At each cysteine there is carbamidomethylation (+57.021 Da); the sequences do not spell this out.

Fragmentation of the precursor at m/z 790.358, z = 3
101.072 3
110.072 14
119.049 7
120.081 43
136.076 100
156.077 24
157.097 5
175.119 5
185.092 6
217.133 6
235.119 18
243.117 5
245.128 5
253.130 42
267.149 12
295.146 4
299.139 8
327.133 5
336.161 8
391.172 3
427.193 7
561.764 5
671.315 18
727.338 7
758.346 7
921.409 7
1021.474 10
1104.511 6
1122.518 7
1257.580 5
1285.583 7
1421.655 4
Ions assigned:
156.08 → y1
253.13 → y2
427.19 → y4
671.32 → y6
336.16 → y6^2
758.35 → y7
921.41 → y8
295.15 → b2
1021.47 → b8
1122.52 → b9
561.76 → b9^2
1285.58 → b10
235.12 → y2-H2O
1104.51 → b9-H2O
267.15 → a2
157.10 → int SP-CO
185.09 → int SP
217.13 → int PF-CO
245.13 → int PF
299.14 → int YY-CO
327.13 → int YY
101.07 → Imm-Q
110.07 → Imm-H
120.08 → Imm-F
136.08 → Imm-Y
Possible identities:
* FFTREPQDTYYYSPFSSPH 0.99
Modified residues: none | Calculated monoisotopic mass: 2368.0437 Da | Share of listed intensity explained: 91% | Bonds covered: 10 of 18 | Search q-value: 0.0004 | From protein: Clusterin (CLU, Q29482) | Taxon: Equus caballus | Observed mass: 2368.052 Da | Termini: one end was not made by the enzyme

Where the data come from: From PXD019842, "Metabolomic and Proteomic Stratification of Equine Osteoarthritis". Species sampled: Equus caballus. Sample conditions: material: synovial fluid; extract: ProteoMiner depleted. The peptides come from proteins digested with trypsin. Instrument: Q Exactive.